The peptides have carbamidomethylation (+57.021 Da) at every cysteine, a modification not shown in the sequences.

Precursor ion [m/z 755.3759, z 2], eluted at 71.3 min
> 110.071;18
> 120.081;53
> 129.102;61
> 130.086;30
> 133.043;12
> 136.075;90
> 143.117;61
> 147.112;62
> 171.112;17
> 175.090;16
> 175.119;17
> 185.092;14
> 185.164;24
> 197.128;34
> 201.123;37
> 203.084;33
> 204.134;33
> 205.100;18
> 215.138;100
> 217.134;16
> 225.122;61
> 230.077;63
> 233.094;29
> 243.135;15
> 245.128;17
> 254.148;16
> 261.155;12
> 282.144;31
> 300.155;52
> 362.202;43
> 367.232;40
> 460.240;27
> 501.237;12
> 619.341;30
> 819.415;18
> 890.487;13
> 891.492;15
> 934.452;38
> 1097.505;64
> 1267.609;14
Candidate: EIGIYDEAGSISAGK (confidence 99%)
PTMs: none | Mass error: +0.9 ppm | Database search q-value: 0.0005 | Order not shown by the fragments: E1-I2, E7-A8, G9-I11, S12-A13
Fragment assignments:
129.10 y(1)-H2O
130.09 y(1)-NH3
136.08 Y immonium
143.12 int. IG-CO
147.11 y(1)
171.11 int. IG
201.12 int. SI
204.13 y(2)
215.14 a(2)
225.12 b(2)-H2O
243.14 b(2)
282.14 b(3)-H2O
300.16 b(3)
362.20 y(4)
619.34 y(7)
819.42 y(9)
934.45 y(10)
1097.51 y(11)
1267.61 y(13)

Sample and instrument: Conditions of this sample: organism: human gut metagenome; material: feces. The enzyme used for digestion was trypsin. Source instrument: Q Exactive HF.